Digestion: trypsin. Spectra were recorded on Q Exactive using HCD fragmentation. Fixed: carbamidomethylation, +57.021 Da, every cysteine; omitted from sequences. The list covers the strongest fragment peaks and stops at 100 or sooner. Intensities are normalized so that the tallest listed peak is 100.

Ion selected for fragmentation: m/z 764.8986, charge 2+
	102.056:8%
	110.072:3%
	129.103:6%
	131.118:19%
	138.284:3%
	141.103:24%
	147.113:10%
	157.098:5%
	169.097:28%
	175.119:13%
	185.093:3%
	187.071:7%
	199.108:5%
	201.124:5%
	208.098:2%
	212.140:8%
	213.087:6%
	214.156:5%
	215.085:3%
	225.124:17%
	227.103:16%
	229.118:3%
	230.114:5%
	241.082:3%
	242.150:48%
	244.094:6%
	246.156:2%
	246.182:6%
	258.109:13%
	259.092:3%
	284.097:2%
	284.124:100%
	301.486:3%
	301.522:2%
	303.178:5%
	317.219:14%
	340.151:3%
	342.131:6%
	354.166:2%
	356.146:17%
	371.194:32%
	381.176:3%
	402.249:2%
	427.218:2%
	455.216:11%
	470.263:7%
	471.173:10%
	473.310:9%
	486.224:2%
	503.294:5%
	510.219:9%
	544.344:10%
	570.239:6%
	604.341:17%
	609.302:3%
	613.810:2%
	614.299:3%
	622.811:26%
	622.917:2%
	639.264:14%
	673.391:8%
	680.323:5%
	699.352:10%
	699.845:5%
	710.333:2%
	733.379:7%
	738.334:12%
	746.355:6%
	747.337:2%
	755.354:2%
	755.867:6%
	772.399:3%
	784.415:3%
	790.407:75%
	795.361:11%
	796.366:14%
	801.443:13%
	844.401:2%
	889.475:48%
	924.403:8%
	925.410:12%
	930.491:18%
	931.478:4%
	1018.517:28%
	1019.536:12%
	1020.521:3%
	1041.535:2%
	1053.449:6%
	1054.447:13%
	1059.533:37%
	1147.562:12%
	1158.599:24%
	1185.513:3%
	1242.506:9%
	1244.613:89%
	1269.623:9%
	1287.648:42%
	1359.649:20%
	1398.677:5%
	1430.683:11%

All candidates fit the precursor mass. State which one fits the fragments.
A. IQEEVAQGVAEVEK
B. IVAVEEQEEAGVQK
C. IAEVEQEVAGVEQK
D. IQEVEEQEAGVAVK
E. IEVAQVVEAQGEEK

Best fit: D

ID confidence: high, 99%
Ions assigned: 147.113 y(1); 246.182 y(2); 317.219 y(3); 473.310 y(5); 544.344 y(6); 673.391 y(7); 801.443 y(8); 930.491 y(9); 1059.533 y(10); 1158.599 y(11); 1287.648 y(12); 242.150 b(2); 371.194 b(3); 470.263 b(4); 129.103 y(1)-H2O; 784.415 y(8)-NH3; 1269.623 y(12)-H2O; 1398.677 y(13)-NH3; 699.352 y(13)-H2O^2; 699.845 y(13)-NH3^2; 225.124 b(2)-NH3; 354.166 b(3)-NH3; 710.333 b(6)-H2O; 214.156 a(2); 258.109 internal EAG; 486.224 internal QEVE; 102.056 immonium E